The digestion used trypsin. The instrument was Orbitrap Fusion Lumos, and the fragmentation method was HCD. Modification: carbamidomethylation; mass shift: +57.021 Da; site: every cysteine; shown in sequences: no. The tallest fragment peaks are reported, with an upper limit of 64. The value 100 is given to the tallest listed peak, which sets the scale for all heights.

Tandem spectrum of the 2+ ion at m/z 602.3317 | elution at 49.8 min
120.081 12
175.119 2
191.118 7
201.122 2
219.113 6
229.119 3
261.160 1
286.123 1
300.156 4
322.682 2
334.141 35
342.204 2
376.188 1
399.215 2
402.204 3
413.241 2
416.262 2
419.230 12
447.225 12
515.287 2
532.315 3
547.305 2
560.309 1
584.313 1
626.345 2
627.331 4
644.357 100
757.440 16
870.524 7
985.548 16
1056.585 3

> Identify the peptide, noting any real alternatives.
FADLIPMGLAR [0.99]

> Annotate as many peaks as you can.
175.12 (y1); 416.26 (y4); 547.31 (y5); 644.36 (y6); 322.68 (y6²⁺); 757.44 (y7); 870.52 (y8); 985.55 (y9); 1056.59 (y10); 219.11 (b2); 334.14 (b3); 447.23 (b4); 560.31 (b5); 627.33 (y6-NH3); 191.12 (a2); 419.23 (a4); 532.32 (a5); 201.12 (DL-CO internal); 229.12 (DL internal); 286.12 (PMG internal); 300.16 (ADL internal); 342.20 (DLI internal); 413.24 (ADLI internal); 120.08 (F immonium)

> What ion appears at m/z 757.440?
The ion y7 accounts for m/z 757.440: the last 7 residues (IPMGLAR), charge 1+.

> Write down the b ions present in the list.
b2, b3, b4 and b5.